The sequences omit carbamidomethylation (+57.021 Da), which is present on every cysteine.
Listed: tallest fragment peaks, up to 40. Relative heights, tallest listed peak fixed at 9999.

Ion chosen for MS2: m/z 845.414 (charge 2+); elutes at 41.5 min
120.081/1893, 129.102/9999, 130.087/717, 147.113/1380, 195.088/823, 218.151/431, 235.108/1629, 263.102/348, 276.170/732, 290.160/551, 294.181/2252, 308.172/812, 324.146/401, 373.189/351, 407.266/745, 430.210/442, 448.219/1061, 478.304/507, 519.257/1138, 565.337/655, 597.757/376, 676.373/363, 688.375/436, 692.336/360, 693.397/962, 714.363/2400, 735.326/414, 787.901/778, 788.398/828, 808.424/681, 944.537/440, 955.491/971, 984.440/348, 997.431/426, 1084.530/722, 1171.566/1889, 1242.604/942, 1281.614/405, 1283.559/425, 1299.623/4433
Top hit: DFKGASEFDQSALFK
Probability: 99%
Other contenders: none close
Modified residues: none | Calculated mass: 1688.8046 Da | Share of listed intensity explained: 90% | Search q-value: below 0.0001 | Observed mass: 1688.813 Da | Stretches of unproven order: none
Peaks accounted for:
120.081/1893 "F immonium", 129.102/9999 "y1-H2O", 130.087/717 "y1-NH3", 147.113/1380 "y1", 195.088/823 "none", 218.151/431 "none", 235.108/1629 "a2", 263.102/348 "b2", 276.170/732 "y2-H2O", 290.160/551 "none", 294.181/2252 "y2", 308.172/812 "none", 324.146/401 "none", 373.189/351 "b3-H2O", 407.266/745 "y3", 430.210/442 "b4-H2O", 448.219/1061 "b4", 478.304/507 "y4", 519.257/1138 "b5", 565.337/655 "y5", 597.757/376 "b11-H2O(2+)", 676.373/363 "y6-NH3", 688.375/436 "none", 692.336/360 "none", 693.397/962 "y6", 714.363/2400 "y13(2+)", 735.326/414 "b7", 787.901/778 "y14(2+)", 788.398/828 "y14(2+) M+1", 808.424/681 "y7", 944.537/440 "none", 955.491/971 "y8", 984.440/348 "none", 997.431/426 "b9", 1084.530/722 "y9", 1171.566/1889 "y10", 1242.604/942 "y11", 1281.614/405 "y12-H2O", 1283.559/425 "b12", 1299.623/4433 "y12"

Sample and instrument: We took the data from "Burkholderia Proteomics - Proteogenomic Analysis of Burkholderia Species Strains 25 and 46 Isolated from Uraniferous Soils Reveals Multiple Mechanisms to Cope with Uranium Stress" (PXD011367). Sample source (organism): Burkholderia sp. H5.7(2011). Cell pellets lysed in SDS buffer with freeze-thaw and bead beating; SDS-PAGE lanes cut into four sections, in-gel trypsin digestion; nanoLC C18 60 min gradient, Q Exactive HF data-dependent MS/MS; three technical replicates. The sample: strain: SRS-46; genome: SAMN08567954; material: cells; treatment: untreated (no uranium); dose: 0 µM uranium; time: 1 day; medium: 4 M medium with 0.04% yeast extract. The peptides result from digestion with trypsin.